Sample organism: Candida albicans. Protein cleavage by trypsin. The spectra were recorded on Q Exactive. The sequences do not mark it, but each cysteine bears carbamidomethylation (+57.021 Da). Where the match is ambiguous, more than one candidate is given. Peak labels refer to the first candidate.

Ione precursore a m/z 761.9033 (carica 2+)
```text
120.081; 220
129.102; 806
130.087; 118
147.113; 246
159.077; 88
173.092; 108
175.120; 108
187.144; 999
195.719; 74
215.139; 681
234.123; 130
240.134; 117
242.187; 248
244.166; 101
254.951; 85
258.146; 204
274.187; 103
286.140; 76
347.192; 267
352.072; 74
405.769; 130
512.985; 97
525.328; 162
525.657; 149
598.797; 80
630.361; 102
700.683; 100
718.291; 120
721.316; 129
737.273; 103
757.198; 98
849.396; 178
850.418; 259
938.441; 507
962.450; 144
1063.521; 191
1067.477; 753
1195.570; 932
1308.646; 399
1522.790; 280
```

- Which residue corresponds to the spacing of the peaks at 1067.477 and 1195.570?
  The gap comes to 128.093. The residue that fits is lysine (K), residue mass 128.095.

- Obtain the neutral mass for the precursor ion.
  With 1.00728 as the proton mass, (m/z − 1.00728) × 2 = 1521.792 Da.

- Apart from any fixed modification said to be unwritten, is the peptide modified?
  No, there is none to report.

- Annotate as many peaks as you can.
  147.113 (y1 +K) | 347.192 (y3 +AE) | 938.441 (y8) | 1067.477 (y9 +E) | 1195.570 (y10 +K) | 1308.646 (y11 +I) | 215.139 (b2 +TI) | 1063.521 (b9) | 129.102 (y1-H2O) | 130.087 (y1-NH3) | 258.146 (y2-H2O) | 187.144 (a2) | 1522.790 (precursor) | 242.187 (internal IK) | 120.081 (F immonium)

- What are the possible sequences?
  TIIKESDEFIAEK 0.99

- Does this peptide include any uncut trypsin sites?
  1, on the C-terminal side of K4.

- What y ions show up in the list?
  y1, y3, y8, y9, y10 and y11.

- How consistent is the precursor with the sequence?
  Error in ppm: -0.4 (calculated m/z 761.9036).

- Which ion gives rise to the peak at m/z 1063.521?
  m/z 1063.521 is labelled b9, which refers to the first 9 residues (TIIKESDEF), charge 1+.